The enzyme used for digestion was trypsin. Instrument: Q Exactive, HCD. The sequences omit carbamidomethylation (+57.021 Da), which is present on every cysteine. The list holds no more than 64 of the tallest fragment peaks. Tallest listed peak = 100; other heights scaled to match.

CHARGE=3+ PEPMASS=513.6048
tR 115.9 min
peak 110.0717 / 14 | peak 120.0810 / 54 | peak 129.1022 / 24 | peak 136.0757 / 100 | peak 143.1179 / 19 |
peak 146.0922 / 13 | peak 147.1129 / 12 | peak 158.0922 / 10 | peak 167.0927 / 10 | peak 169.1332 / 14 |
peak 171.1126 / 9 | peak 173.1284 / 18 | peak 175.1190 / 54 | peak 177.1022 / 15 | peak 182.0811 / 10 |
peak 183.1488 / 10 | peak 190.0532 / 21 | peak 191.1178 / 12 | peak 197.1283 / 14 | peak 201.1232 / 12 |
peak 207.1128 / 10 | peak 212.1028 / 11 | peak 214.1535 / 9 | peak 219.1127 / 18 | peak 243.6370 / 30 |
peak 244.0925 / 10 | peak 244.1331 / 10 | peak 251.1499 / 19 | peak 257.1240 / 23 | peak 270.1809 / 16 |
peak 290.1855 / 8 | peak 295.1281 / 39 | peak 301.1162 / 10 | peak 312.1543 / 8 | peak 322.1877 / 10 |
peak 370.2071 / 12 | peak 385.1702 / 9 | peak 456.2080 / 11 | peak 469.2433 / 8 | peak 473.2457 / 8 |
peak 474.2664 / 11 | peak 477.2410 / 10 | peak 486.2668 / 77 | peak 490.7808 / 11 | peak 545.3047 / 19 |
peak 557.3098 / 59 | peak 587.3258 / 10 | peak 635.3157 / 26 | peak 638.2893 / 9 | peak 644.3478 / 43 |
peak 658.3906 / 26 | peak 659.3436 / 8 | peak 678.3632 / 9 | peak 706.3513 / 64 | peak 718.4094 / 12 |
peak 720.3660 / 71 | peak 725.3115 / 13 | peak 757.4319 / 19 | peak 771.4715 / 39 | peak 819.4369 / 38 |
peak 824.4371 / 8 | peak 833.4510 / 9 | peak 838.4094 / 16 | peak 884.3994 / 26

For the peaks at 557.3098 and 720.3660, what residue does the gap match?
A residue mass of 163.0633, that of tyrosine (Y), matches the observed gap of 163.0562.

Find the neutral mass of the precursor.
That works out to 1537.793 Da: (m/z − 1.00728) × 3.

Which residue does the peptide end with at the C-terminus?
Arginine [R].

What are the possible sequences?
HLPTGEALYAPVDR (firm)

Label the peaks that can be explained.
H immonium 110.0717; Y immonium 136.0757; y1-NH3 158.0922; internal PV-CO 169.1332; y1 175.1190; internal PV 197.1283; y4²⁺ 243.6370; b2 251.1499; internal PVD 312.1543; internal PTGE 385.1702; internal PTGEA 456.2080; y4-NH3 469.2433; y4 486.2668; y5 557.3098; b6 635.3157; b7 706.3513; y6 720.3660; b8 819.4369; y7 833.4510

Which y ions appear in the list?
y1, y4, y5, y6 and y7.

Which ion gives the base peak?
m/z 136.0757 is Y immonium: the immonium ion of tyrosine.

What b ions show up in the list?
b2, b6, b7 and b8.